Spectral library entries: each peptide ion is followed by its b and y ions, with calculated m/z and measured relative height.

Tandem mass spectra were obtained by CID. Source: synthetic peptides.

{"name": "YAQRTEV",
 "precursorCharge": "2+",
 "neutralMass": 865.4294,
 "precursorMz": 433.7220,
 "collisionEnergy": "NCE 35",
 "ms2": [[235.11, 43, "b2"], [247.13, 2, "y2"], [310.66, 1, "b5^2"], [316.67, 4, "y5^2"], [348.18, 5, "y3"], [352.19, 6, "y6^2"], [363.17, 7, "b3"], [375.18, 94, "b6^2"], [504.28, 24, "y4"], [519.27, 11, "b4"], [620.32, 9, "b5"], [632.34, 100, "y5"], [703.37, 14, "y6"], [749.36, 37, "b6"]]}

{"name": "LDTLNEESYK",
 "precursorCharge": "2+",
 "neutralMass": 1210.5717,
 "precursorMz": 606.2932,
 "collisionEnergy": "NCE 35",
 "ms2": [[229.12, 23, "b2"], [310.18, 6, "y2"], [330.17, 23, "b3"], [397.21, 39, "y3"], [443.25, 10, "b4"], [492.24, 29, "y8^2"], [526.25, 23, "y4"], [549.75, 3, "y9^2"], [557.29, 6, "b5"], [655.29, 26, "y5"], [686.34, 6, "b6"], [769.34, 100, "y6"], [815.38, 6, "b7"], [882.42, 29, "y7"], [983.47, 74, "y8"], [1065.47, 6, "b9"], [1098.49, 13, "y9"]]}

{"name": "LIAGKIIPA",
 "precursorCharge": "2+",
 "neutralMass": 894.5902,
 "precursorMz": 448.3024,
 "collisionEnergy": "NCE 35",
 "ms2": [[187.11, 45, "y2"], [227.18, 37, "b2"], [298.21, 3, "b3"], [300.19, 23, "y3"], [335.22, 2, "y7^2"], [355.23, 2, "b4"], [391.76, 13, "y8^2"], [403.78, 23, "b8^2"], [413.28, 6, "y4"], [483.33, 2, "b5"], [596.41, 3, "b6"], [598.39, 9, "y6"], [669.43, 100, "y7"], [709.50, 74, "b7"]]}

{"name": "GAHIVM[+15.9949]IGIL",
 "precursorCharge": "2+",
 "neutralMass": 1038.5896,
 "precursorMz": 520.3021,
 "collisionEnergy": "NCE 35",
 "ms2": [[245.19, 2, "y2"], [302.21, 2, "y3"], [398.21, 10, "b8^2"], [415.29, 3, "y4"], [454.75, 100, "b9^2"], [478.28, 3, "b5"], [491.79, 1, "y9^2"], [562.33, 2, "y5"], [625.31, 4, "b6"], [738.40, 6, "b7"], [795.42, 14, "b8"], [908.50, 13, "b9"]]}

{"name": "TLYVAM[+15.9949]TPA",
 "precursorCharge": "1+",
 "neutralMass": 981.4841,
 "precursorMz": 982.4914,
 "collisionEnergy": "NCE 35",
 "ms2": [[435.19, 2, "y4"], [506.23, 4, "y5"], [548.31, 3, "b5"], [605.30, 6, "y6"], [695.34, 11, "b6"], [768.36, 16, "y7"], [796.39, 100, "b7"], [881.44, 2, "y8"], [893.44, 2, "b8"]]}

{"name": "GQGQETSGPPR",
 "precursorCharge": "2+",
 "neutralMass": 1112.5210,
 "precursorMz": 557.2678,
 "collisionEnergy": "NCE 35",
 "ms2": [[175.12, 4, "y1"], [186.09, 14, "b2"], [243.11, 12, "b3"], [272.17, 8, "y2"], [369.22, 100, "y3"], [371.17, 12, "b4"], [426.25, 61, "y4"], [436.22, 20, "y8^2"], [464.73, 14, "y9^2"], [500.21, 14, "b5"], [513.28, 71, "y5"], [601.26, 14, "b6"], [614.33, 47, "y6"], [688.29, 20, "b7"], [743.37, 53, "y7"], [745.31, 35, "b8"], [842.36, 6, "b9"], [871.43, 12, "y8"], [928.45, 90, "y9"], [939.42, 4, "b10"]]}

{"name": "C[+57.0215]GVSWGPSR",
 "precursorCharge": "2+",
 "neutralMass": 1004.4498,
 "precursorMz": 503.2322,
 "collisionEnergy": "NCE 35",
 "ms2": [[175.12, 4, "y1"], [218.06, 11, "b2"], [262.15, 1, "y2"], [317.13, 64, "b3"], [345.17, 1, "y6^2"], [359.20, 18, "y3"], [394.71, 2, "y7^2"], [404.16, 12, "b4"], [416.23, 65, "y4"], [423.22, 2, "y8^2"], [590.24, 12, "b5"], [602.30, 35, "y5"], [647.26, 5, "b6"], [689.34, 100, "y6"], [744.31, 2, "b7"], [788.40, 14, "y7"], [831.35, 3, "b8"], [845.43, 3, "y8"]]}

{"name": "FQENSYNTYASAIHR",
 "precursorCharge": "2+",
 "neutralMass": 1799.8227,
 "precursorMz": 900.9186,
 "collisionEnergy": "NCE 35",
 "ms2": [[276.13, 10, "b2"], [312.18, 26, "y2"], [405.18, 8, "b3"], [425.26, 22, "y3"], [496.30, 21, "y4"], [519.22, 5, "b4"], [583.33, 61, "y5"], [598.30, 2, "y10^2"], [606.25, 8, "b5"], [641.81, 3, "y11^2"], [654.37, 78, "y6"], [698.83, 16, "y12^2"], [763.36, 28, "y13^2"], [769.32, 9, "b6"], [817.43, 62, "y7"], [827.38, 8, "y14^2"], [883.36, 100, "b7"], [918.48, 47, "y8"], [984.41, 7, "b8"], [1032.52, 79, "y9"], [1147.47, 6, "b9"], [1195.59, 48, "y10"], [1218.51, 7, "b10"], [1282.62, 35, "y11"], [1305.54, 3, "b11"], [1376.58, 4, "b12"], [1396.66, 28, "y12"], [1489.66, 7, "b13"], [1525.70, 29, "y13"], [1626.72, 18, "b14"]]}

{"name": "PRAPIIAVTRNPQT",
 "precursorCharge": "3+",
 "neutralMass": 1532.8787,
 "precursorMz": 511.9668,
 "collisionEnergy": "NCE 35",
 "ms2": [[325.20, 4, "b3"], [345.18, 8, "y3"], [358.69, 1, "y6^2"], [360.23, 19, "b7^2"], [408.22, 3, "y7^2"], [409.77, 16, "b8^2"], [443.74, 2, "y8^2"], [459.22, 5, "y4"], [460.29, 11, "b9^2"], [500.28, 100, "y9^2"], [535.34, 4, "b5"], [538.34, 23, "b10^2"], [595.36, 30, "b11^2"], [615.32, 5, "y5"], [643.89, 3, "b12^2"], [648.42, 7, "b6"], [707.92, 27, "b13^2"], [716.37, 11, "y6"], [719.46, 11, "b7"], [815.44, 3, "y7"], [818.52, 1, "b8"]]}

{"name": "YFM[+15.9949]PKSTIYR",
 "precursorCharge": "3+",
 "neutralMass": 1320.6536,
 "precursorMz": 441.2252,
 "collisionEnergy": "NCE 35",
 "ms2": [[226.14, 4, "y3^2"], [311.14, 14, "b2"], [338.18, 11, "y2"], [342.16, 3, "b5^2"], [384.22, 4, "y6^2"], [385.68, 1, "b6^2"], [432.75, 30, "y7^2"], [451.27, 5, "y3"], [458.17, 6, "b3"], [506.27, 100, "y8^2"], [552.31, 4, "y4"], [579.80, 50, "y9^2"], [639.35, 6, "y5"], [683.32, 1, "b5"], [864.49, 2, "y7"]]}

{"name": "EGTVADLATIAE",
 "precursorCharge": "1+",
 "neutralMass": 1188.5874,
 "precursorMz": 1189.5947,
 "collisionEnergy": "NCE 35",
 "ms2": [[686.34, 14, "b7"], [757.37, 32, "b8"], [858.42, 32, "b9"], [971.50, 100, "b10"], [1042.54, 45, "b11"]]}

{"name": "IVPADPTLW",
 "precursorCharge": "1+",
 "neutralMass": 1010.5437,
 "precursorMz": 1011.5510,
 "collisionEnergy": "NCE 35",
 "ms2": [[496.28, 2, "b5"], [516.28, 22, "y4"], [631.31, 4, "y5"], [694.38, 3, "b7"], [799.40, 100, "y7"], [807.46, 42, "b8"]]}